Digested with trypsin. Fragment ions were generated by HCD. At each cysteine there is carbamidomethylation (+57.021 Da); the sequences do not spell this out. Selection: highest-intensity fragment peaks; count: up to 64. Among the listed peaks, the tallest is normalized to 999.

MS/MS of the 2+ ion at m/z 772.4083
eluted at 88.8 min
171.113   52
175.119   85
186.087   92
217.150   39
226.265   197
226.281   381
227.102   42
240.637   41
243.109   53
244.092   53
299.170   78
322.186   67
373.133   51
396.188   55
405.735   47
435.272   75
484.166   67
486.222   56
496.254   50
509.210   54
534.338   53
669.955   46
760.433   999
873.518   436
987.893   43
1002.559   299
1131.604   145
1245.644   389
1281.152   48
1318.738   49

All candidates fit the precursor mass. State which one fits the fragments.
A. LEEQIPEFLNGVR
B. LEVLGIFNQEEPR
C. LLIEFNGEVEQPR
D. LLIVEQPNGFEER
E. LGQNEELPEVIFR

The peptide is LGQNEELPEVIFR (E). Number of matched b and y ions: 1 for A, 1 for B, 1 for C, 1 for D and 11 for E.

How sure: near certain, 99%
Fragment annotation:
171.11: b2
175.12: y1
186.09: int(GQ)
227.10: int(PE)
243.11: int(QN)
244.09: int(NE)
299.17: b3
322.19: y2
373.13: int(NEE)
396.19: b4-NH3
435.27: y3
486.22: int(NEEL)
534.34: y4
760.43: y6
873.52: y7
1002.56: y8
1131.60: y9
1245.64: y10